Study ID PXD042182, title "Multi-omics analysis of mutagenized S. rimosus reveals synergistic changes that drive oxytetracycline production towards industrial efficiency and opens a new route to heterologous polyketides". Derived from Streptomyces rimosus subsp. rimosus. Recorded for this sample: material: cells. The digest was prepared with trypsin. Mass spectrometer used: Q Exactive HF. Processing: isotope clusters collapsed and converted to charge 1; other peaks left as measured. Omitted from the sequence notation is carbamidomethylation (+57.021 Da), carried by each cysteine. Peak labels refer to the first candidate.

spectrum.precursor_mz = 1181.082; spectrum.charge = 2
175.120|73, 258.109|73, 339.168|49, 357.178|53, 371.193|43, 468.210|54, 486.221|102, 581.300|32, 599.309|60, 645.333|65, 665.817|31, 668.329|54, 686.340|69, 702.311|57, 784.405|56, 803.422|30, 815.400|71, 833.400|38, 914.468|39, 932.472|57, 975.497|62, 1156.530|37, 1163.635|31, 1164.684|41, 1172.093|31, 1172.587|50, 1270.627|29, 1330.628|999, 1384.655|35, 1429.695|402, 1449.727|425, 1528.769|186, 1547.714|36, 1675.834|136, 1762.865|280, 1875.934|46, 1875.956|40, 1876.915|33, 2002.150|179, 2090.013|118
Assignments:
mz,ion
175.12,y1
645.33,y6
975.50,y9
1330.63,y12
665.82,y12 2+
1429.70,y13
1528.77,y14
1675.83,y15
1762.87,y16
1875.93,y17
357.18,b3
486.22,b4
599.31,b5
686.34,b6
833.40,b7
932.47,b8
339.17,b3-H2O
468.21,b4-H2O
581.30,b5-H2O
668.33,b6-H2O
815.40,b7-H2O
914.47,b8-H2O
258.11,internal QE
371.19,internal QEL
Proposed sequence: EVQELSFVVPEESKDEQAAAR (confidence 0.99)
Mods: none; Chemical formula: C101H161N27O38; Intensity explained: 71%; Bond coverage: 10 of 20; From protein: ATPase AAA-type core domain-containing protein (SRIMR7_20865, A0ABY3Z2W4); Species: Streptomyces rimosus; Neutral mass: 2360.149 Da